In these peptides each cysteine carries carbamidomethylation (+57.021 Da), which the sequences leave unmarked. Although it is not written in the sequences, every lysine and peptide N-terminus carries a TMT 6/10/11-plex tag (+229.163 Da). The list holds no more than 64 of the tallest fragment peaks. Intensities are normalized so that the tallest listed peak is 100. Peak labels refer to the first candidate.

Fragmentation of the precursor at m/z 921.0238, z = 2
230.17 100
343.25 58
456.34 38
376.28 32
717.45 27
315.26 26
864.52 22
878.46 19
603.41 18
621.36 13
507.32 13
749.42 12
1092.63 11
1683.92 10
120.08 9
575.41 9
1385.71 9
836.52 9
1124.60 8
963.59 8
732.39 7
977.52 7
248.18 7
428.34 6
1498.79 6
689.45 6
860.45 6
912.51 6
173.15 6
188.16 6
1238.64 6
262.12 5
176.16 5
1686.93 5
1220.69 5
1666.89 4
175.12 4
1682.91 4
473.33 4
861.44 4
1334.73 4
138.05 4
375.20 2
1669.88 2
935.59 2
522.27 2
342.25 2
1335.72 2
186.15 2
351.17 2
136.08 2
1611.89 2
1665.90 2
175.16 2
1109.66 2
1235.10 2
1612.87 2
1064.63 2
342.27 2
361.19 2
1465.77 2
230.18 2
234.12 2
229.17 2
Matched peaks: 376.28 = y(1) +K, 507.32 = y(2) +M, 621.36 = y(3) +N, 749.42 = y(4) +Q, 878.46 = y(5) +E, 977.52 = y(6) +V, 1124.60 = y(7) +F, 1238.64 = y(8) +N, 1385.71 = y(9) +F, 1498.79 = y(10) +L, 343.25 = b(1) +L, 456.34 = b(2) +L, 603.41 = b(3) +F, 717.45 = b(4) +N, 864.52 = b(5) +F, 963.59 = b(6) +V, 1092.63 = b(7) +E, 1220.69 = b(8) +Q, 1334.73 = b(9) +N, 1465.77 = b(10) +M, 732.39 = y(4)-NH3, 860.45 = y(5)-H2O, 861.44 = y(5)-NH3, 315.26 = a(1), 428.34 = a(2), 575.41 = a(3), 689.45 = a(4), 836.52 = a(5), 935.59 = a(6), 1064.63 = a(7), 912.51 = parent-NH3++, 234.12 = internal FN-CO, 262.12 = internal FN, 361.19 = internal NFV, 375.20 = internal LFN, 522.27 = internal LFNF, 120.08 = imm. F, 230.17 = cleaved tag
Match: LLFNFVEQNMK (99%)
Modified residues: only the fixed ones
Elemental formula: C80[13C]8H139N17[15N]2O21S
Calculated monoisotopic mass: 1840.0323 Da
Share of listed intensity explained: 86%
Bond coverage: 10 of 10
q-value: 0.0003
From protein: Protein mono-ADP-ribosyltransferase PARP14 (PARP14, Q460N5)
Organism: Homo sapiens
Neutral mass: 1840.033 Da

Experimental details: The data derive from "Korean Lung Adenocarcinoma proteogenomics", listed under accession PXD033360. organism=Homo sapiens. Sample conditions: material: lung tissue; clinical group: never-smoker lung adenocarcinoma without EGFR or ALK alteration; extract: tryptic peptides, high-pH reversed-phase fraction, global proteome; fraction: 6. The protease here was trypsin. For these measurements the instrument was Q Exactive and fragmentation was done by HCD.